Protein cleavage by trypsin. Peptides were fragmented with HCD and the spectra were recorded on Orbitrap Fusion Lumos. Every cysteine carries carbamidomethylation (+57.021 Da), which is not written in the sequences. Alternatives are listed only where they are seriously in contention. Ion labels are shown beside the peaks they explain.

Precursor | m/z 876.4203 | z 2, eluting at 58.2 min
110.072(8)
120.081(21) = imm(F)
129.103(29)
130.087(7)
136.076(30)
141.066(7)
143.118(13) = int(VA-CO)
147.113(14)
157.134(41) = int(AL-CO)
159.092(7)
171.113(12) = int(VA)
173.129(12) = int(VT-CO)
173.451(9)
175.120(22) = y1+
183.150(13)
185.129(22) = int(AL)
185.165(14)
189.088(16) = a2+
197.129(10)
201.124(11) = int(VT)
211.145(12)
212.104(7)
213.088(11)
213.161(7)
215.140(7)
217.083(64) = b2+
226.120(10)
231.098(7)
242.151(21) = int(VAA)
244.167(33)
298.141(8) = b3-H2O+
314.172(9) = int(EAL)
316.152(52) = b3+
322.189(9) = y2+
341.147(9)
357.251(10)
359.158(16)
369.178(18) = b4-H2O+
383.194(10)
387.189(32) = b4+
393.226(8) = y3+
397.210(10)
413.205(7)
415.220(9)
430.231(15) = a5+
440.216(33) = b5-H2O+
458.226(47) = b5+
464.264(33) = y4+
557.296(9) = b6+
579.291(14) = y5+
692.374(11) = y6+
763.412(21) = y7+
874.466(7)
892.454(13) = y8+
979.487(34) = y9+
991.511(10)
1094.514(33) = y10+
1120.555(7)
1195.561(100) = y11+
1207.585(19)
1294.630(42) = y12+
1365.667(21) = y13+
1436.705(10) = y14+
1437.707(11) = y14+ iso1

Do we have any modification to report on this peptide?
Negative.

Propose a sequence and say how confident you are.
SEVAAVTDSEALDAAFR [90%]

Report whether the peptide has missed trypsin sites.
No site was missed.